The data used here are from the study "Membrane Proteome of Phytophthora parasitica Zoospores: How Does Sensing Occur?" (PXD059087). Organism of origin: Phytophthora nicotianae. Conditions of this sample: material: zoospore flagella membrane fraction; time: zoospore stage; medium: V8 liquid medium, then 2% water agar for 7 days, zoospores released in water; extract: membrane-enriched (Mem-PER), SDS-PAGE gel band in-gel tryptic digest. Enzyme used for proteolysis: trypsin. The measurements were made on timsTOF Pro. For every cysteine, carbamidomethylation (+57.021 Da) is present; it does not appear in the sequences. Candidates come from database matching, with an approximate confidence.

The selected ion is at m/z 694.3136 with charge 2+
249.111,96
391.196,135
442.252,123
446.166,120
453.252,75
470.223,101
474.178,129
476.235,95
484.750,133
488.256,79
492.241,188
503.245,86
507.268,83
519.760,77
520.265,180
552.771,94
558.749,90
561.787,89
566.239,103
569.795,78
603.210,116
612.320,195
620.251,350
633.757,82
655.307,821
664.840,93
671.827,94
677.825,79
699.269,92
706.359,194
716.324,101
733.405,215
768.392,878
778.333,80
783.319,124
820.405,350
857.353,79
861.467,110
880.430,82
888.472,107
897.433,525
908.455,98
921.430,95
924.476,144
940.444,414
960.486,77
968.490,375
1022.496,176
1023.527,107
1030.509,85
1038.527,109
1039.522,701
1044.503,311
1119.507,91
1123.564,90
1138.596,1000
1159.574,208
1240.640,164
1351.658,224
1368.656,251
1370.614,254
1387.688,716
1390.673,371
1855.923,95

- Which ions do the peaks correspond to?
  391.196 (y3+); 492.241 (y4+); 655.307 (y5+); 768.392 (y6+); 897.433 (y7+); 1044.503 (y8+); 603.210 (b6-NH3+)

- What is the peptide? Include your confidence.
  GGNDFEIYTSER (prob. 0.99)

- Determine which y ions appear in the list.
  y3, y4, y5, y6, y7 and y8.

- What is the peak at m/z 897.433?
  The peak at m/z 897.433 belongs to y7+, i.e. the last 7 residues (EIYTSER), charge 1+.

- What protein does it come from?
  Phosphomannomutase (AM588_10001521, A0A0W8CUK6), residues 246 to 257 (not unique: other genes encoding it, 1).